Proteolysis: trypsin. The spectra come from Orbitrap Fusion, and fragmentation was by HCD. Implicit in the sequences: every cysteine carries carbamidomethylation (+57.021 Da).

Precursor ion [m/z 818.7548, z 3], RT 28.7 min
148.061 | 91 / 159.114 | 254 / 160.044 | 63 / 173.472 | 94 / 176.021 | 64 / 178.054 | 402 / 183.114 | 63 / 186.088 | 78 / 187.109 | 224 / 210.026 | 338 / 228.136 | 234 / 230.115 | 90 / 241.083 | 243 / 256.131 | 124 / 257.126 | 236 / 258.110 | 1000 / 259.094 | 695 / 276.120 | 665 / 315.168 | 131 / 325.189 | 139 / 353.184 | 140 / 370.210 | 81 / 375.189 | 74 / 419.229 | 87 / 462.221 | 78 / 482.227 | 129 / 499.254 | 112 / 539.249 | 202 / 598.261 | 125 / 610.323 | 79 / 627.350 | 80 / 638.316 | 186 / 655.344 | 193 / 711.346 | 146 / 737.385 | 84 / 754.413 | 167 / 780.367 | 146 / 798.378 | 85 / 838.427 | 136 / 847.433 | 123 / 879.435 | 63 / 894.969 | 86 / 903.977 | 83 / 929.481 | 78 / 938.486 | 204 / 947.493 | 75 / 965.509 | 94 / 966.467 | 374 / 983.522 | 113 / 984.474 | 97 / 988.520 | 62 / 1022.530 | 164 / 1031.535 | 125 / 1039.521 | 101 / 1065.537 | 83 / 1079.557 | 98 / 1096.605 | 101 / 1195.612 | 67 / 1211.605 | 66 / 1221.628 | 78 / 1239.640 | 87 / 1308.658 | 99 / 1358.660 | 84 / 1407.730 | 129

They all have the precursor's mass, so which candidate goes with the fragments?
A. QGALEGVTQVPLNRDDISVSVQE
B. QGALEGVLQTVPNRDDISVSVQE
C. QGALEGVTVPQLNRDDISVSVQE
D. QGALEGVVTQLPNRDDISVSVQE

The answer is D.

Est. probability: 0.99
Peak identities:
| m/z | ion |
|---|---|
| 148.061 | y1 |
| 276.120 | y2 |
| 375.189 | y3 |
| 462.221 | y4 |
| 1358.660 | y12 |
| 186.088 | b2 |
| 257.126 | b3 |
| 370.210 | b4 |
| 499.254 | b5 |
| 655.344 | b7 |
| 754.413 | b8 |
| 983.522 | b10 |
| 1096.605 | b11 |
| 847.433 | b16²⁺ |
| 903.977 | b17²⁺ |
| 947.493 | b18²⁺ |
| 258.110 | y2-H2O |
| 259.094 | y2-NH3 |
| 353.184 | b4-NH3 |
| 482.227 | b5-NH3 |
| 539.249 | b6-NH3 |
| 638.316 | b7-NH3 |
| 737.385 | b8-NH3 |
| 838.427 | b9-NH3 |
| 965.509 | b10-H2O |
| 894.969 | b17-H2O²⁺ |
| 938.486 | b18-H2O²⁺ |
| 988.520 | b19-NH3²⁺ |
| 1031.535 | b20-H2O²⁺ |
| 627.350 | a7 |
| 159.114 | int SV-CO |
| 187.109 | int SV |
| 228.136 | int VQ |
| 230.115 | int TQ |
| 315.168 | int SVQ |
| 325.189 | int LPN |
| 598.261 | int PNRDD |
| 711.346 | int PNRDDI |